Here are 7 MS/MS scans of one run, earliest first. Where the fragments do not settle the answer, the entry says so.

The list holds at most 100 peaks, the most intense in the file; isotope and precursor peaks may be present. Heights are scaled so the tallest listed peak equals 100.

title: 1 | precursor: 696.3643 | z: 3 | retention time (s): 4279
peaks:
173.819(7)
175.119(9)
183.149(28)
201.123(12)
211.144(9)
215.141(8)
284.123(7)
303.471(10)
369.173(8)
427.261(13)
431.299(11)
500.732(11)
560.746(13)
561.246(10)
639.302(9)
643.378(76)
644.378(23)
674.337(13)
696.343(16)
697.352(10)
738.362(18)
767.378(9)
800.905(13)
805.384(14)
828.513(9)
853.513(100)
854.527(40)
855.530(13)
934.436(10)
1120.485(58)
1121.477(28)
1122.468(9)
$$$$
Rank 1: ISKDTEMEADIPLPDGVKK at M+1 - 90%
Chemical formula: C90H152N22O32S; Explained intensity: 61%
Annotated peaks: y8 853.513 | y6 643.378 | b10 1120.485 | internal IP-CO 183.149 | y6 M+1 644.378 | b7 805.384 | b6 674.337 | b10++ 560.746 | y8++ 427.261 | b2 201.123 | y4 431.299 | b10++ M+1 561.246 | internal IP 211.144

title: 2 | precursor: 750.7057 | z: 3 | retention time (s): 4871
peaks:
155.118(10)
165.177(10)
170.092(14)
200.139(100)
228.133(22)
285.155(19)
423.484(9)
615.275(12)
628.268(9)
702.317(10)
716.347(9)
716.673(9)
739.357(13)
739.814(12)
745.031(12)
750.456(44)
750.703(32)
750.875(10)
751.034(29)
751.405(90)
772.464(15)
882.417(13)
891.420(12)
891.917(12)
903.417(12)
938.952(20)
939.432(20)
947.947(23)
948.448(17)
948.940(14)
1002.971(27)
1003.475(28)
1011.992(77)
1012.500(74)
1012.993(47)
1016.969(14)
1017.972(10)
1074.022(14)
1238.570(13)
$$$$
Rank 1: NIGAILQTDQAEADKNIAQAK + a calcium ion in place of two protons (+37.947 Da) (site open) - 40%
Annotated peaks: a2 200.139 | y19++ 1011.992 | y19++ M+1 1012.500 | precursor+++ 750.703 | precursor+++ M+1 751.034 | y19-H2O++ M+1 1003.475 | y19-H2O++ 1002.971 | y17++ 947.947 | b2 228.133 | y17-H2O++ 938.952 | y17-NH3++ 939.432 | b3 285.155 | y17++ M+1 948.448 | y7 772.464 | b19++ 1016.969 | y16-H2O++ 882.417 | precursor-NH3+++ 745.031 | y16++ M+1 891.917 | y16++ 891.420

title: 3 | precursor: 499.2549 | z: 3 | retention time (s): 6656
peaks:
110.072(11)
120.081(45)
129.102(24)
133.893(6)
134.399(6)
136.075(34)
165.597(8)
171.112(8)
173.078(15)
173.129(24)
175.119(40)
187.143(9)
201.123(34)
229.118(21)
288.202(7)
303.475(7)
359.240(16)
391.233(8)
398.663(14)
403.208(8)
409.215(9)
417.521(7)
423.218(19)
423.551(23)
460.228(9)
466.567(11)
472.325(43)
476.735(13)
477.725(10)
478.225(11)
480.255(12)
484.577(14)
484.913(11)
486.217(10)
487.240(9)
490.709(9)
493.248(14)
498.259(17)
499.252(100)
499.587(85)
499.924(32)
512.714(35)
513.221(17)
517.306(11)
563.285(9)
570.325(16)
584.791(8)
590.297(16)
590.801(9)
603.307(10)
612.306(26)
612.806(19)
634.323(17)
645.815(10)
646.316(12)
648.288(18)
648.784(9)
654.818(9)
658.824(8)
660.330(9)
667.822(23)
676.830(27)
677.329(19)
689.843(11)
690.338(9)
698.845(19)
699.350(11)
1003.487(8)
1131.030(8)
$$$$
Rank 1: VEVTIPMTDLALR + a calcium ion in place of two protons (+37.947 Da) (site open) - 90%
Annotated peaks: precursor+++ 499.252 | precursor+++ M+1 499.587 | y4 472.325 | y1 175.119 | a2 201.123 | precursor+++ M+2 499.924 | y11+++ M+1 423.551 | b2 229.118 | y11+++ 423.218 | y12++ 698.845 | y11++ 634.323 | y3 359.240 | precursor-H2O+++ 493.248 | y12++ M+1 699.350 | y8++ M+1 478.225 | y12-H2O++ 689.843 | y8++ 477.725 | y12-H2O++ M+1 690.338 | y10++ 584.791 | y2 288.202

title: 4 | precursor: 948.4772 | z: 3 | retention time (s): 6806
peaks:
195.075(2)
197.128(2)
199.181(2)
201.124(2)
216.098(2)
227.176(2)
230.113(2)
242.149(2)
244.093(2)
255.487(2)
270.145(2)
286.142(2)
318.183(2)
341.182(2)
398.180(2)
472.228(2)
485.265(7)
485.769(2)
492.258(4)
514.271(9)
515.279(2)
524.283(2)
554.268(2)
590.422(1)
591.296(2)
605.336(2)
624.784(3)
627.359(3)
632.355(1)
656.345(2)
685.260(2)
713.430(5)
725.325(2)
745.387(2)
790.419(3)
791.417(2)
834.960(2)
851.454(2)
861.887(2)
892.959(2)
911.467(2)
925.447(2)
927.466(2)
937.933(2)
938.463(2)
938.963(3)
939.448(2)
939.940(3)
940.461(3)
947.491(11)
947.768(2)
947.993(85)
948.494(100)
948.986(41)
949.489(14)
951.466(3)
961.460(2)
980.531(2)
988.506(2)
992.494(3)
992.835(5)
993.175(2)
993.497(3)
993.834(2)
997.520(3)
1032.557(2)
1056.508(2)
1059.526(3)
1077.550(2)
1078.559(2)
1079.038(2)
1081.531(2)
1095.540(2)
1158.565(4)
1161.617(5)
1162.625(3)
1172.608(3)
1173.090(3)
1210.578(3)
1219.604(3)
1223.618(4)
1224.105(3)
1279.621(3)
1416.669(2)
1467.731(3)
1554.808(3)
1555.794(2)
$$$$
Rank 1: NPWTSTSILFDIEKEQYYIPNQR at M+1 - 90%
Chemical formula: C130H192N32O40; Explained intensity: 8%
Annotated peaks: y4 514.271 | y11 1467.731 | y6 790.419 | y9 1210.578 | y19++ 1172.608 | y5 627.359 | y6 M+1 791.417 | y8 1081.531 | y17++ 1078.559 | y4 M+1 515.279 | b3 398.180 | b2-NH3 195.075

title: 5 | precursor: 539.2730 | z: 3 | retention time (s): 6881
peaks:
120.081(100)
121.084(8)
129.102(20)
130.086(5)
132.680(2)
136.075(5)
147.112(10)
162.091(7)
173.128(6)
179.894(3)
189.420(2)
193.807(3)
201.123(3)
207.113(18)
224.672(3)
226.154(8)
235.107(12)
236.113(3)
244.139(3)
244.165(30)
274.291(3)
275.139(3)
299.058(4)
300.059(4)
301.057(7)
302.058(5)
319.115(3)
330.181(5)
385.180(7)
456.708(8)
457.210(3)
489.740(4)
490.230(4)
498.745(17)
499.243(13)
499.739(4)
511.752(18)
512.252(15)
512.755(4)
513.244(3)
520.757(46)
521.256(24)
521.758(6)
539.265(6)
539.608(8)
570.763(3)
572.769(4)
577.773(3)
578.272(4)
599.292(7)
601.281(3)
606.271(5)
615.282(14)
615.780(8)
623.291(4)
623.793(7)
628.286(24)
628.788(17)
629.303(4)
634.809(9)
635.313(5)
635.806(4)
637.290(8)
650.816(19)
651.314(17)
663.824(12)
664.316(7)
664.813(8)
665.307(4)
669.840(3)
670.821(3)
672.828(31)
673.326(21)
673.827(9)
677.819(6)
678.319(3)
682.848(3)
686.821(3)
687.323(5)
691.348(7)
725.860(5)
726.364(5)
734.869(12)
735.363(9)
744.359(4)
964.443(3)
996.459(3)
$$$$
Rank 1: unassigned

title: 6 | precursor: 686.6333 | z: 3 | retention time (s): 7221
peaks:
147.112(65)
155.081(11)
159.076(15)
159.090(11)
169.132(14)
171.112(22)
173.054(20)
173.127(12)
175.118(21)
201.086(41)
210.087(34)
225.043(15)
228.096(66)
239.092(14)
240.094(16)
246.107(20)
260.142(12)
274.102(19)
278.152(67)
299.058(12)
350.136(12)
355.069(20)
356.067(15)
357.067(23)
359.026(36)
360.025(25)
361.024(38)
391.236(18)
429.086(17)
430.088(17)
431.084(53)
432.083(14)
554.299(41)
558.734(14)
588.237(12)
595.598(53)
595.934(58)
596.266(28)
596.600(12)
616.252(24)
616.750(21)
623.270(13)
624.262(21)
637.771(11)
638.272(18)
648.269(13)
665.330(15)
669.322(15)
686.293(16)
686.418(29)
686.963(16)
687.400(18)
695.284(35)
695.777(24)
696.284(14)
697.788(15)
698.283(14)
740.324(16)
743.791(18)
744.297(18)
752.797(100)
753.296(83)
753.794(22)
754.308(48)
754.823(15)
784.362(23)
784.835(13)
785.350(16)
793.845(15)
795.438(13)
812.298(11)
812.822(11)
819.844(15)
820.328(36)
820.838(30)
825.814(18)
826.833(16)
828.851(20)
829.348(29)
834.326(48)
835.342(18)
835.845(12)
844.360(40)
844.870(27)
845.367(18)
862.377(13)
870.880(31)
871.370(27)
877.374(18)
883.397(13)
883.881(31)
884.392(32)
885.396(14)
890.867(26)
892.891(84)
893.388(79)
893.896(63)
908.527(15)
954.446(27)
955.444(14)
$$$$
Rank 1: no reliable match

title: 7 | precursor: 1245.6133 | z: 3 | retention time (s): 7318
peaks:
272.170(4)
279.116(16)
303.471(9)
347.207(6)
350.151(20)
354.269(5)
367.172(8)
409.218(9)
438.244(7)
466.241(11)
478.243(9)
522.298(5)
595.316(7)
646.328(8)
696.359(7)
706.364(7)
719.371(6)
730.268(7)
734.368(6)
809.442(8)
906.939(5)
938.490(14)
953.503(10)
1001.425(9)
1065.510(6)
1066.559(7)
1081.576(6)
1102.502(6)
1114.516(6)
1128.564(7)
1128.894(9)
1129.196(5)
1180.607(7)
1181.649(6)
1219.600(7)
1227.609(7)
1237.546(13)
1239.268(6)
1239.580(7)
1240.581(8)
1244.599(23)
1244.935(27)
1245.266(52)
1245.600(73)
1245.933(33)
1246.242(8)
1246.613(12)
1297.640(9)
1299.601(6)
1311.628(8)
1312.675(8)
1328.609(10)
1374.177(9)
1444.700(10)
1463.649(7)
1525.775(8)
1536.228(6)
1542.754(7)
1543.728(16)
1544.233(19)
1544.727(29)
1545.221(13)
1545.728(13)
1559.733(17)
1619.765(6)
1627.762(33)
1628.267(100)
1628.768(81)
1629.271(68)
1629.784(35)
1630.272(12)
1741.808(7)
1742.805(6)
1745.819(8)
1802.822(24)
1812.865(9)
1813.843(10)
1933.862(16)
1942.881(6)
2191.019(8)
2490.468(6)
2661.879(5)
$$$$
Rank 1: MFAKPAPEDIISELFTEASEDVMNKELTGTVYR at M+3 - 90%
Chemical formula: C165H259N39O55S2; Explained intensity: 58%
Annotated peaks: y29++ M+1 1628.267 | y29++ M+2 1628.768 | precursor+++ M+3 1245.600 | y29++ M+3 1629.271 | precursor+++ M+2 1245.266 | y29++ 1627.762 | y27++ M+2 1544.727 | precursor+++ M+1 1244.935 | precursor+++ 1244.599 | b3 350.151 | y27++ M+1 1544.233 | b2 279.116 | y27++ 1543.728 | y8 938.490 | y27++ M+3 1545.221 | b4 478.243 | y16 1812.865 | b6 646.328 | y7 809.442 | y13 1525.775 | b14 1542.754 | y10 1180.607 | y9 1066.559 | y6 696.359 | y5 595.316 | y15 1741.808 | internal FAK 347.207 | y15 M+1 1742.805 | y16++ 906.939

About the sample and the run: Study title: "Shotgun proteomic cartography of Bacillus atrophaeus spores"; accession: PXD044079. The sample was taken from Bacillus atrophaeus ATCC 9372. The sample: strain: ATCC 9372; material: spores; extract: SDS-PAGE single band, trypsin digest. Protein cleavage by trypsin. Tandem mass spectra were obtained on Q Exactive HF.